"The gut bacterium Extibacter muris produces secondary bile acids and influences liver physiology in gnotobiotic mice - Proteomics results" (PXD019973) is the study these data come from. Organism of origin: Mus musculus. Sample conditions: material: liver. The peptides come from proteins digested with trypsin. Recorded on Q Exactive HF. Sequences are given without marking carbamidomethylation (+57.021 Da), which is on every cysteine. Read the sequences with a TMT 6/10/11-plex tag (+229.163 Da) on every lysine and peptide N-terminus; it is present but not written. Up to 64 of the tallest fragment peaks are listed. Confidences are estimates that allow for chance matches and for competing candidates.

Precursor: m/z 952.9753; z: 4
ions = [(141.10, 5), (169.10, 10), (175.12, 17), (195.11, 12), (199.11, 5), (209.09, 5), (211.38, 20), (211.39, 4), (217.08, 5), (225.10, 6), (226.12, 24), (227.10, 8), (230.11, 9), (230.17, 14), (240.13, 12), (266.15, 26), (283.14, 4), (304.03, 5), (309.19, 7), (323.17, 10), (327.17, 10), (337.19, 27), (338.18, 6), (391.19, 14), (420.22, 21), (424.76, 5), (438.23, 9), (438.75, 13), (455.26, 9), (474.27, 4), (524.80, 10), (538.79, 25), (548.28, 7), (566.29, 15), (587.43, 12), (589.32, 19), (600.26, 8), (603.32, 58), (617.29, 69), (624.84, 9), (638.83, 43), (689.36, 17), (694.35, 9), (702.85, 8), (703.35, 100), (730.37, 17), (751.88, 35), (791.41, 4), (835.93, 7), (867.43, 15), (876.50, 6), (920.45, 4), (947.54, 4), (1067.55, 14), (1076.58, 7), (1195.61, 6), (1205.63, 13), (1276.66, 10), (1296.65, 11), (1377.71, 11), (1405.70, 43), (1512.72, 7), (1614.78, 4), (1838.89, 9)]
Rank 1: KCEAEEAEPPAATQPQTSETQISHLPESER 0.99
Elemental formula: C154[13C]8H260N42[15N]2O59S | Precursor mass error: +2.5 ppm | Bond coverage: 19 of 29 | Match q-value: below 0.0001 | Taxon: Mus musculus | Observed mass: 3807.872 Da | Stretches of unproven order: C2-E3, P10-A11, A12-Q14, P15-T17, S18-E19, I22-S23, P26-E27, S28-E29
Peak identities:
- b8(2+), 703.35
- y5, 617.29
- b6(2+), 603.32
- b7(2+), 638.83
- b8, 1405.70
- b9(2+), 751.88
- PPAA internal, 337.19
- PPA internal, 266.15
- b5(2+), 538.79
- QP internal, 226.12
- y6, 730.37
- y1, 175.12
- y7, 867.43
- PPAATQ internal, 566.29
- y3, 391.19
- intact tag, 230.17
- y9, 1067.55
- b3(2+), 438.75
- b6, 1205.63
- PAA internal, 240.13
- b1, 587.43
- PP internal, 195.11
- a8, 1377.71
- y11, 1296.65
- b7, 1276.66
- TQP internal, 327.17
- PA internal, 169.10
- TQ internal, 230.11
- b8-18(2+), 694.35
- PPAAT internal, 438.23
- y16, 1838.89
- EP internal, 227.10
- y5-17, 600.26
- y13, 1512.72
- b5, 1076.58
- b11(2+), 835.93
- SH internal, 225.10
- y10, 1195.61
- ISH internal, 338.18
- b3, 876.50
- PA-28 internal, 141.10
- EP-18 internal, 209.09
- EP-28 internal, 199.11
- SE internal, 217.08
- b4(2+), 474.27
- b4, 947.54
- b10-18(2+), 791.41